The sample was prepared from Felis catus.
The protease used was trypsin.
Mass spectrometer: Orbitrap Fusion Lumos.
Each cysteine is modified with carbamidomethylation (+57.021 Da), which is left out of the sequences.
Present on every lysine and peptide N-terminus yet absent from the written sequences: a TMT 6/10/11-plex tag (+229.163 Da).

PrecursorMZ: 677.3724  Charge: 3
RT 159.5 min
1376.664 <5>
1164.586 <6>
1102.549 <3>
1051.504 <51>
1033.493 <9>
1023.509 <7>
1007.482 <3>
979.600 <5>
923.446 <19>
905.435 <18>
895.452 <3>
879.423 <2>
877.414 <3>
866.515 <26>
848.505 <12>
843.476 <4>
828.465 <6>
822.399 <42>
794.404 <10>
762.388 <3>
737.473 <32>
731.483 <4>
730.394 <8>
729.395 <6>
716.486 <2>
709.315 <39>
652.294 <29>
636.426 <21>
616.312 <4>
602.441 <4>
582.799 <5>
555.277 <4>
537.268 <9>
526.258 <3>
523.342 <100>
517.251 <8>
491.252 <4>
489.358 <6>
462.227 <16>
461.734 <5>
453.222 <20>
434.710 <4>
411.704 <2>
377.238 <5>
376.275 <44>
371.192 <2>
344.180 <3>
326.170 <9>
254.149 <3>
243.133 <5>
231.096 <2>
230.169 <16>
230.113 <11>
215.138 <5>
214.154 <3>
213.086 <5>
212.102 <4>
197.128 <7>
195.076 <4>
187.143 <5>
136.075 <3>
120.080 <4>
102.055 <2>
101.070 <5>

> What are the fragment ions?
y1 +K = 376.28, y2 +F = 523.34, y3 +L = 636.43, y4 +T = 737.47, y5 +E = 866.52, y6 +I = 979.60, b1 +F = 377.24, b2 +C = 537.27, b3 +N(+0.98) = 652.29, b4 +G = 709.32, b5 +L = 822.40, b6 +T = 923.45, b7 +Q = 1051.50, b8 +I = 1164.59, y5-H2O = 848.51, b6-H2O = 905.44, b7-H2O = 1033.49, b10-H2O = 1376.66, a5 = 794.40, a6 = 895.45, a7 = 1023.51, internal LT-CO = 187.14, internal LT-H2O = 197.13, internal TQ-H2O = 212.10, internal ET-H2O = 213.09, internal LT = 215.14, internal TQ = 230.11, internal ET = 231.10, internal IE = 243.13, internal IET-H2O = 326.17, internal IET = 344.18, internal QIE = 371.19, internal ETLF = 491.25, imm(Q) = 101.07, imm(E) = 102.06, imm(F) = 120.08, whole tag = 230.17

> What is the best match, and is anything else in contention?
{"FCN(+0.98)GLTQIETLFK": "99%"}

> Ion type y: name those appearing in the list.
y1, y2, y3, y4, y5 and y6.

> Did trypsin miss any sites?
No missed cleavages.